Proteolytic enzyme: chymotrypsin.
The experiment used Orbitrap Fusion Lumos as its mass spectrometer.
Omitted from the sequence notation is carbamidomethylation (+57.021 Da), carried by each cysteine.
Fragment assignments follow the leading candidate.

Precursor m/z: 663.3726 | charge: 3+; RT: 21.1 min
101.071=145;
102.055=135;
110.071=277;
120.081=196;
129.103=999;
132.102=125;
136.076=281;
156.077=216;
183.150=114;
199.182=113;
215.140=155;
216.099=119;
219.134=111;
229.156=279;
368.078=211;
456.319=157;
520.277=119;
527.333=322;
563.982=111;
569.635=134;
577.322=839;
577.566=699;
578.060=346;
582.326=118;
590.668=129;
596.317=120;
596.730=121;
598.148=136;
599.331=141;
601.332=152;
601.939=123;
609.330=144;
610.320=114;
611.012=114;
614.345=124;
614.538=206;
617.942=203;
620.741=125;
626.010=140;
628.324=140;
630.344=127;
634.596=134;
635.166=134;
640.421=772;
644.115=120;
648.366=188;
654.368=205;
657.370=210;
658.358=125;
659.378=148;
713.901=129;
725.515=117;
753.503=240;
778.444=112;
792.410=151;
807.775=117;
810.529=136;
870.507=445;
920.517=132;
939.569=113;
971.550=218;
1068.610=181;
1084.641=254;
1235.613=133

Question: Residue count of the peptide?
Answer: Residues: 18.

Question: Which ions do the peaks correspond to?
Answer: 132.102 [y1 +L] | 219.134 [y2 +S] | 792.410 [y7] | 920.517 [y8 +K] | 1235.613 [y11 +GEE] | 527.333 [b5] | 640.421 [b6 +L] | 753.503 [b7 +I] | 810.529 [b8 +G] | 939.569 [b9 +E] | 1068.610 [b10 +E] | 713.901 [b13++ +KET] | 654.368 [b12-H2O++] | 657.370 [parent-H2O+++] | 101.071 [immonium Q] | 102.055 [immonium E]

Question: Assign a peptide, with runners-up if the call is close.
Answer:
1. RLVSALIGEEKETKSQSL, high

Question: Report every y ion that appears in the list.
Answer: y1, y2, y7, y8 and y11.

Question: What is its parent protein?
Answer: A-kinase anchor protein 4 (AKAP4, Q5JQC9), residues 429 to 446.